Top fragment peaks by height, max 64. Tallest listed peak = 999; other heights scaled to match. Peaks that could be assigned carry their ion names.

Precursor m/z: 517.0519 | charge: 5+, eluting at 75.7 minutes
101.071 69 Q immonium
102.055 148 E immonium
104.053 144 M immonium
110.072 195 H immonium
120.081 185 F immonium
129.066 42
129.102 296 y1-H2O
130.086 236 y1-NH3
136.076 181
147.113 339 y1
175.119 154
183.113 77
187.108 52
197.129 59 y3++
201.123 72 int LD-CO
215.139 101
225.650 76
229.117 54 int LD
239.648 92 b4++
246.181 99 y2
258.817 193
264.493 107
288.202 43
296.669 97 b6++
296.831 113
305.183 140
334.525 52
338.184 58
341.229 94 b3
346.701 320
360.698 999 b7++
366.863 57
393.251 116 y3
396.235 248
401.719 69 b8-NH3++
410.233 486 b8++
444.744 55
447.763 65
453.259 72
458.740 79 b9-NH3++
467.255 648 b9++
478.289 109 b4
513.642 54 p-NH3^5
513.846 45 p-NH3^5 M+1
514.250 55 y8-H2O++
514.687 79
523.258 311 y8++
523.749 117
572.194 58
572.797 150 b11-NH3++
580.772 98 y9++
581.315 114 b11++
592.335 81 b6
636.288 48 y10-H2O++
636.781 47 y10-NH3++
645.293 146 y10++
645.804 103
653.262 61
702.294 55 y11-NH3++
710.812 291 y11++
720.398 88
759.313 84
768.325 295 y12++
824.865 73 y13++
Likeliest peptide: RLAHGGQVNLDMEDHRDEDFVK
Reliability: 0.99
Theoretical neutral mass: 2580.2139 Da
Explained intensity: 70%
Bond coverage: 14 of 21
From protein: NSFL1 cofactor p47 (NSFL1C, Q9UNZ2)
Position in protein: 224-245
Taxon: Homo sapiens
Order not shown by the fragments: R1-A3, H15-D19

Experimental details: The sample is from Homo sapiens. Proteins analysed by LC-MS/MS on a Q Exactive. Conditions of this sample: method: Q Exactive, LC-MS/MS. Peptides were generated by digestion with trypsin. MS/MS fragmentation: HCD.